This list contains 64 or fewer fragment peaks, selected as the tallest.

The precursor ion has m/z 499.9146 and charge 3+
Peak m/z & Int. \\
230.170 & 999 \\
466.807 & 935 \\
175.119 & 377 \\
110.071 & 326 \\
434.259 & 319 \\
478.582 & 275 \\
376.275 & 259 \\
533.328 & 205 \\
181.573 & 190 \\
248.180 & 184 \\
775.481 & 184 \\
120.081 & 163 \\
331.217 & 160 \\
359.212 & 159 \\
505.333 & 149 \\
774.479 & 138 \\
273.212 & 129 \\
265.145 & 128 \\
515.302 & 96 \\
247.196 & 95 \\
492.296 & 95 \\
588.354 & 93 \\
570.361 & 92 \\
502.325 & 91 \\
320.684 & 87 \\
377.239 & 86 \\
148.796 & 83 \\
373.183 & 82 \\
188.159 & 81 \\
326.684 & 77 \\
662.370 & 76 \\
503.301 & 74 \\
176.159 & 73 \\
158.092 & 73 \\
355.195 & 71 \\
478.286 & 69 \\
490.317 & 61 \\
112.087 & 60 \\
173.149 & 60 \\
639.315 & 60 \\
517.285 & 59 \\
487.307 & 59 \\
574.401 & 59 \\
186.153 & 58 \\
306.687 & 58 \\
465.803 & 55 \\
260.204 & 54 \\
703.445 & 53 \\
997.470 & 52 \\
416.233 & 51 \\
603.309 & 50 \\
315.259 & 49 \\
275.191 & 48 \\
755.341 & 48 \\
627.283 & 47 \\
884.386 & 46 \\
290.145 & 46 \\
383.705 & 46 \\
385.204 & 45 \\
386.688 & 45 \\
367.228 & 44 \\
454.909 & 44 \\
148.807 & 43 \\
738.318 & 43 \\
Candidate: [TMT6plex]-FGVEQDRM[Oxidation]DR, high, 99%
Elemental formula: C59[13C]4H101N18[15N]O21S; Calculated mass: 1496.7245 Da; Explained intensity: 35%; Bonds covered: 6 of 9; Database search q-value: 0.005; Protein match: Src substrate cortactin (Cttn, Q60598); Order taken from the database: Q5-M8
Identified fragments:
ion	m/z
cleaved tag	230.17
y1	175.12
b2	434.26
precursor-CH4SO+++	478.58
b3	533.33
F immonium	120.08
a3	505.33
b1	377.24
y3-CH4SO	373.18
b4	662.37
y1-NH3	158.09
R-NH3 immonium	112.09
y2	290.15

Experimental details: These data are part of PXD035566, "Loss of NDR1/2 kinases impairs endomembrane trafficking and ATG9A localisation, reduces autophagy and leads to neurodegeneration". Species: Mus musculus. Recorded for this sample: strain: C57BL/6J background; material: hippocampus; time: postnatal day 20; extract: total proteome (phospho-enrichment flow-through), high-pH reversed-phase fraction; tmt mix: 5 control and 5 Ndr1/2 double knockout hippocampi; fraction: high-pH fraction 4. Protease used: trypsin. MS2 spectra: HCD, acquired on Orbitrap Eclipse.